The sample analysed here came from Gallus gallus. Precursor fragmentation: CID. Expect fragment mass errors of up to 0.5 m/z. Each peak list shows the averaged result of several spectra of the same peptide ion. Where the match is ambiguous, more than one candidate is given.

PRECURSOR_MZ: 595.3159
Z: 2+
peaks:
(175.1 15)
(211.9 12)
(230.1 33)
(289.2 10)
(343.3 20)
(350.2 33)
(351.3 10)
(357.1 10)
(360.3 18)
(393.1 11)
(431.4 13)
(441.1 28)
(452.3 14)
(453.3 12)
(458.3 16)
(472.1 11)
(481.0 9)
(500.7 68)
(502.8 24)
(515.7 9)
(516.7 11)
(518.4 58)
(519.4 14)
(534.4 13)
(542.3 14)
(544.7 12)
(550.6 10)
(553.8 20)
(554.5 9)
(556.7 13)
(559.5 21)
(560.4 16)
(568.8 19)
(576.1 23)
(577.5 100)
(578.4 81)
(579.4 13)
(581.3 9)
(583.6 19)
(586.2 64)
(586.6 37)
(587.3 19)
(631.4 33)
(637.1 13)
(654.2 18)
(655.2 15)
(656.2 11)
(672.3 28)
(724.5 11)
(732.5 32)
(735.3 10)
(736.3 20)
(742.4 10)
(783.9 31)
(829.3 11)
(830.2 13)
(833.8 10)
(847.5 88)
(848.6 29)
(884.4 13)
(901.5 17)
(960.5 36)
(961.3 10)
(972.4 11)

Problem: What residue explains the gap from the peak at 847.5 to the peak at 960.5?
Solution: The separation is 113.0, consistent with leucine or isoleucine (L/I) at residue mass 113.1.

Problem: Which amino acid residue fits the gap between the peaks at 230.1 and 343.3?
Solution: With a residue mass of 113.1, leucine or isoleucine (L/I) matches the gap of 113.2.

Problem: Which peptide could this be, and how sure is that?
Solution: DNLSELVMLR
Match probability: 98%

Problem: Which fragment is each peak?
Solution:
y_1: 175.1
b_2: 230.1
b_3: 343.3
y_8^2: 481.0
y_4: 518.4
y_4 iso1: 519.4
b_5-NH3: 542.3
precursor-H2O^2: 586.2
y_5: 631.4
b_6: 672.3
y_7: 847.5
y_7 iso1: 848.6
b_8-H2O: 884.4
y_8: 960.5

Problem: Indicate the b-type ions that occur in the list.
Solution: b2, b3 and b6.

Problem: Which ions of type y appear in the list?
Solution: y1, y4, y5, y7 and y8.

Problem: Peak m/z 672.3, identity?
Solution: m/z 672.3 is labelled b_6, which refers to the first 6 residues (DNLSEL), charge 1+.